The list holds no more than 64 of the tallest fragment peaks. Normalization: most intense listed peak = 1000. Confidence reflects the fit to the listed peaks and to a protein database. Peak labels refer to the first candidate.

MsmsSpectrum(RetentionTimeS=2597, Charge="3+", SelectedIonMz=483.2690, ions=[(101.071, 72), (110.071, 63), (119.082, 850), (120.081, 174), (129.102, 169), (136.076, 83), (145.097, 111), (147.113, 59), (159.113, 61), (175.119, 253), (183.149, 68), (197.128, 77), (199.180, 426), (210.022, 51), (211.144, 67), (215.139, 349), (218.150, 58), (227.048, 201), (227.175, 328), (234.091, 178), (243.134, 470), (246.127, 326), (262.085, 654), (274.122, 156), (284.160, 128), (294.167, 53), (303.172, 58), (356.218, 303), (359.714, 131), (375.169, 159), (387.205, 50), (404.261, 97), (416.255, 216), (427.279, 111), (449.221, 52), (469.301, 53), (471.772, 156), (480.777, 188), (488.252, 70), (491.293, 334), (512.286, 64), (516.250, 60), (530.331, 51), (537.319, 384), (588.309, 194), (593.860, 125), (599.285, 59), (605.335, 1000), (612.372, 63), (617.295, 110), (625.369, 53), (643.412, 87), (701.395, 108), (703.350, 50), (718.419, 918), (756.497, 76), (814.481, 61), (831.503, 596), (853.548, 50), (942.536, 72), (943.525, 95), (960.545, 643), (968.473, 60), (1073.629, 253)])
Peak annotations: 175.119 y1 | 199.180 IL-28 internal | 215.139 LE-28 internal | 227.175 IL internal | 234.091 a2 | 243.134 LE internal | 246.127 C[+57.0215]I-28 internal | 262.085 b2 | 274.122 C[+57.0215]I internal | 294.167 y5-18^2 | 303.172 y5^2 | 356.218 ILE internal | 359.714 y6^2 | 375.169 b3 | 387.205 C[+57.0215]IL internal | 404.261 y3 | 416.255 y7^2 | 469.301 ILEI internal | 471.772 y8-18^2 | 480.777 y8^2 | 488.252 b4 | 491.293 y4 | 516.250 C[+57.0215]ILE internal | 537.319 y9^2 | 588.309 y5-17 | 593.860 y10^2 | 599.285 b5-18 | 605.335 y5 | 617.295 b5 | 701.395 y6-17 | 718.419 y6 | 814.481 y7-17 | 831.503 y7 | 942.536 y8-18 | 943.525 y8-17 | 960.545 y8 | 1073.629 y9
Putative peptide: TC[+57.0215]ILEILNSTKR, very high
Formula: C61H110N18O20S | Mass error: -0.9 ppm | Bonds covered: 9 of 11 | Measured neutral mass: 1446.785 Da

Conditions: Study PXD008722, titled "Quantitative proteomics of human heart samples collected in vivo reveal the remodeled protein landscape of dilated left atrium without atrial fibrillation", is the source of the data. The sample originates from Homo sapiens. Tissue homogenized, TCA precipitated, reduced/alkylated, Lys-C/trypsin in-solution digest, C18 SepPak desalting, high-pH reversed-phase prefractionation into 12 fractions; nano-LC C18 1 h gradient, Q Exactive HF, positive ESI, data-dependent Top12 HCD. The sample: material: right atrium biopsy; clinical group: mitral valve regurgitation; fraction: 6. Cleaved with trypsin. MS/MS fragmentation: HCD.